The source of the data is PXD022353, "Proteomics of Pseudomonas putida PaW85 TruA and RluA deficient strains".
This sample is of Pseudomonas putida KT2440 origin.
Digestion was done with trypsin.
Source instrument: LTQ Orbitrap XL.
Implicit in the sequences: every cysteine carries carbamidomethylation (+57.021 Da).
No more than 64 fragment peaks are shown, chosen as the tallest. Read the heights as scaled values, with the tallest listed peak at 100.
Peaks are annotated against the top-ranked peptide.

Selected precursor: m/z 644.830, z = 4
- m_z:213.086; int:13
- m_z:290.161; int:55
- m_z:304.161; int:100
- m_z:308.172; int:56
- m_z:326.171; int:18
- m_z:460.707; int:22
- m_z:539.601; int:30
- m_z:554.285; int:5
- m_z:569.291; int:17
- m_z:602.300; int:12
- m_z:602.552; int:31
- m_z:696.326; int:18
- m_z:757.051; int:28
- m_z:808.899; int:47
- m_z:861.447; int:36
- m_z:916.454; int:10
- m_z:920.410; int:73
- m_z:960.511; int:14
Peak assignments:
304.161	y2
920.410	y7
460.707	y7^2+
696.326	y11^2+
808.899	y13^2+
539.601	y13^3+
757.051	y19^3+
602.300	y20^4+
308.172	b3
861.447	b8
960.511	b9
290.161	b3-H2O
213.086	int PD
326.171	int PDL
554.285	int PDLID
569.291	int PKDEV
602.552	y20^4+ M+1
Proposed sequence: GIHPDLIDVPKDEVKPEQFDER
How sure: 90%
Next best: none
Modifications: none; Share of listed intensity explained: 98%; Cleavages seen: 7 of 21; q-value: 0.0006; Protein match: Elongation factor G 1 (fusA, Q88QN8); Residues: 297-318; Organism: Pseudomonas putida; Order not shown by the fragments: G1-I2, P4-D8, P10-K11, D12-K15, P16-D20, E21-R22